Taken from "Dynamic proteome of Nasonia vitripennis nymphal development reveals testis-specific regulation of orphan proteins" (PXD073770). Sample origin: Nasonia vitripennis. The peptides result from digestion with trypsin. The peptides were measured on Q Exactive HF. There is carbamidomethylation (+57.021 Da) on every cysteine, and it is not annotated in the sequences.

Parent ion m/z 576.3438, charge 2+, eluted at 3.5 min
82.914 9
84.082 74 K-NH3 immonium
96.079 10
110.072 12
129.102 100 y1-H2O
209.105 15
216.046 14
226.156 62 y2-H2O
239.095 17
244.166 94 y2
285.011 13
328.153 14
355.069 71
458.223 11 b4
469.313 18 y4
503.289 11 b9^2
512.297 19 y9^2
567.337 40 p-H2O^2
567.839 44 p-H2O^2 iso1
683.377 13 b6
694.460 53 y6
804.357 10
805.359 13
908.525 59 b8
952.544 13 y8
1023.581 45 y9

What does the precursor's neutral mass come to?
1150.673 Da, where the mass equals 2 times (m/z − 1.00728).

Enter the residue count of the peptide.
The peptide is 10 residues long.

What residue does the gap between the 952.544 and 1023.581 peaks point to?
Observed 71.037, residue mass 71.037, matched to alanine (A).

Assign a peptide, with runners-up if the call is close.
KAEEPKPKPK, 99%